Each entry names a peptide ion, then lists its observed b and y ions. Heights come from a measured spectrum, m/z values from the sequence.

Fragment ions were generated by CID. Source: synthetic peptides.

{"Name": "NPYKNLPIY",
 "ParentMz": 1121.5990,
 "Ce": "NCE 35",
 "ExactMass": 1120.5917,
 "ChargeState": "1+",
 "masses": [375.166, 392.218, 503.261, 617.304, 730.388, 747.440, 827.441, 910.503, 940.525, 1007.556],
 "heights": [5, 3, 8, 7, 100, 22, 5, 14, 54, 13],
 "annotation": ["b3", "y3", "b4", "b5", "b6", "y6", "b7", "y7", "b8", "y8"]}

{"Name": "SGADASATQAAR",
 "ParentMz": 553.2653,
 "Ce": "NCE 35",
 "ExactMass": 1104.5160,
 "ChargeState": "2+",
 "masses": [175.119, 216.098, 246.156, 317.193, 331.125, 352.688, 402.162, 445.252, 445.720, 481.239, 489.194, 509.749, 546.299, 617.337, 661.279, 704.369, 775.406, 789.337, 860.374, 890.433, 931.412],
 "heights": [2, 7, 8, 12, 19, 2, 29, 27, 9, 4, 28, 12, 34, 60, 12, 100, 31, 4, 14, 25, 12],
 "annotation": ["y1", "b3", "y2", "y3", "b4", "y7^2", "b5", "y4", "y9^2", "y10^2", "b6", "y11^2", "y5", "y6", "b8", "y7", "y8", "b9", "b10", "y9", "b11"]}

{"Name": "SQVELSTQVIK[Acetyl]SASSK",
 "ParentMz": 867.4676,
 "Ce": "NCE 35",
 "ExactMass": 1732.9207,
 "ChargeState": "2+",
 "masses": [315.166, 321.177, 392.214, 444.209, 479.246, 557.293, 589.325, 628.348, 644.325, 645.867, 649.352, 671.864, 707.383, 710.388, 745.373, 750.899, 759.922, 762.436, 794.415, 861.504, 873.431, 972.500, 989.563, 1085.584, 1090.610, 1177.642, 1255.689, 1290.726, 1342.721, 1413.758, 1419.769, 1500.790, 1518.837, 1587.822],
 "heights": [8, 30, 19, 18, 95, 23, 5, 12, 16, 9, 100, 7, 6, 4, 10, 15, 51, 64, 24, 25, 5, 41, 55, 53, 45, 93, 61, 48, 19, 21, 38, 12, 8, 9],
 "annotation": ["b3", "y3", "y4", "b4", "y5", "b5", "y11^2", "b11^2", "b6", "y12^2", "y6", "b12^2", "b13^2", "y13^2", "b7", "b14^2", "y14^2", "y7", "b15^2", "y8", "b8", "b9", "y9", "b10", "y10", "y11", "b11", "y12", "b12", "b13", "y13", "b14", "y14", "b15"]}

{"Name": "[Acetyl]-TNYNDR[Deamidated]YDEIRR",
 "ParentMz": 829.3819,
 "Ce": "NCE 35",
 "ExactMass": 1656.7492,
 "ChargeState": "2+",
 "masses": [258.108, 331.220, 421.172, 426.222, 444.304, 504.765, 535.215, 573.347, 619.300, 650.242, 664.276, 688.374, 700.831, 742.326, 757.853, 851.437, 970.390, 1008.522, 1123.549, 1214.460, 1327.544, 1483.645],
 "heights": [1, 2, 8, 22, 14, 69, 4, 100, 2, 18, 4, 19, 10, 2, 14, 28, 6, 5, 4, 4, 2, 11],
 "annotation": ["b2", "y2", "b3", "y6^2", "y3", "y7^2", "b4", "y4", "y9^2", "b5", "b10^2", "y5", "y10^2", "b11^2", "y11^2", "y6", "b7", "y7", "y8", "b9", "b10", "b11"]}

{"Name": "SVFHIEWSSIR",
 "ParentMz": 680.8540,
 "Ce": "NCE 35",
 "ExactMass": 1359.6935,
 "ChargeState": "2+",
 "masses": [288.203, 334.176, 375.235, 445.740, 462.267, 471.235, 493.740, 514.270, 584.319, 587.804, 593.798, 637.338, 648.346, 713.362, 777.389, 890.473, 899.441, 986.473, 1027.532, 1073.505, 1174.600, 1186.589],
 "heights": [1, 1, 7, 2, 16, 28, 1, 68, 36, 74, 1, 6, 35, 20, 100, 86, 9, 5, 26, 1, 10, 1],
 "annotation": ["y2", "b3", "y3", "y7^2", "y4", "b4", "b8^2", "y8^2", "b5", "y9^2", "b10^2", "y10^2", "y5", "b6", "y6", "y7", "b7", "b8", "y8", "b9", "y9", "b10"]}

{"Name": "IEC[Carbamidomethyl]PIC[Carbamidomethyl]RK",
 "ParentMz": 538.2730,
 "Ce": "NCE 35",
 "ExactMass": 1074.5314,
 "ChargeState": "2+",
 "masses": [243.134, 303.214, 337.194, 403.165, 417.210, 463.245, 465.220, 481.731, 576.329, 613.301, 673.381, 833.412, 929.433, 962.455],
 "heights": [9, 2, 2, 15, 100, 5, 1, 17, 3, 1, 49, 23, 2, 1],
 "annotation": ["b2", "y2", "y5^2", "b3", "y6^2", "y3", "b7^2", "y7^2", "y4", "b5", "y5", "y6", "b7", "y7"]}

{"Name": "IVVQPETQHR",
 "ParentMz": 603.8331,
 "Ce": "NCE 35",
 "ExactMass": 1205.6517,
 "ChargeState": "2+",
 "masses": [213.160, 312.228, 384.193, 440.287, 448.223, 497.757, 541.284, 547.291, 670.327, 767.379, 895.438, 994.506, 1032.547],
 "heights": [11, 8, 10, 12, 3, 33, 4, 5, 2, 100, 14, 10, 2],
 "annotation": ["b2", "b3", "y6^2", "b4", "y7^2", "y8^2", "y4", "y9^2", "y5", "y6", "y7", "y8", "b9"]}

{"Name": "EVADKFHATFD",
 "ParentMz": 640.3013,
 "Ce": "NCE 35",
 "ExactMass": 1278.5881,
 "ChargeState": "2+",
 "masses": [229.118, 281.113, 300.155, 369.166, 382.161, 414.206, 415.182, 433.214, 449.725, 453.198, 490.727, 500.248, 526.246, 543.277, 573.783, 575.780, 590.257, 690.346, 737.325, 827.405, 865.420, 898.442, 980.447, 999.489, 1051.484],
 "heights": [13, 57, 9, 4, 17, 4, 26, 17, 4, 30, 43, 39, 91, 30, 87, 26, 30, 22, 83, 65, 43, 57, 35, 35, 100],
 "annotation": ["b2", "y2", "b3", "y6^2", "y3", "b7^2", "b4", "y7^2", "b8^2", "y4", "y8^2", "b9^2", "y9^2", "b5", "b10^2", "y10^2", "y5", "b6", "y6", "b7", "y7", "b8", "y8", "b9", "y9"]}

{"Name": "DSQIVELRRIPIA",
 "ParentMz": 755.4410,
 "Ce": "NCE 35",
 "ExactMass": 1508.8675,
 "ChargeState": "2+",
 "masses": [300.192, 331.125, 419.785, 444.209, 533.840, 549.307, 569.377, 605.849, 654.375, 697.928, 710.917, 725.478, 838.562, 941.505],
 "heights": [2, 2, 7, 2, 1, 8, 3, 2, 3, 100, 5, 3, 3, 2],
 "annotation": ["y3", "b3", "y7^2", "b4", "y9^2", "b9^2", "y5", "b10^2", "b11^2", "y12^2", "b12^2", "y6", "y7", "b8"]}

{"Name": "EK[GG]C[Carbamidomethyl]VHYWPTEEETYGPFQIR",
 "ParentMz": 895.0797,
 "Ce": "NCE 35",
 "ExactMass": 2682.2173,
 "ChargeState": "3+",
 "masses": [288.203, 330.695, 372.188, 416.262, 440.737, 466.208, 491.261, 532.218, 559.248, 563.330, 607.774, 620.304, 631.287, 658.298, 660.383, 684.825, 717.404, 722.819, 735.349, 768.346, 783.875, 787.341, 851.862, 876.915, 880.468, 902.386, 931.409, 958.447, 981.515, 983.917, 1012.428, 1026.976, 1060.955, 1076.510, 1110.558, 1117.488, 1134.489, 1156.526, 1198.518, 1239.600, 1255.060, 1277.595, 1315.589, 1368.643, 1444.631, 1469.691, 1566.743],
 "heights": [3, 1, 2, 3, 2, 1, 1, 1, 4, 2, 2, 3, 1, 3, 51, 2, 100, 8, 1, 3, 22, 16, 14, 16, 36, 2, 5, 3, 26, 35, 20, 4, 2, 4, 14, 25, 2, 5, 10, 9, 11, 2, 2, 3, 2, 2, 3],
 "annotation": ["y2", "y5^2", "b2", "y3", "y7^2", "b6^2", "y8^2", "b3", "b7^2", "y4", "b8^2", "y10^2", "b4", "b9^2", "y5", "y11^2", "y6", "b10^2", "y12^2", "b5", "y13^2", "b11^2", "b12^2", "y14^2", "y7", "b13^2", "b6", "y15^2", "y8", "b14^2", "b15^2", "y16^2", "b16^2", "y17^2", "y9", "b7", "b17^2", "y18^2", "b18^2", "y10", "b19^2", "y19^2", "b9", "y11", "b10", "y12", "y13"]}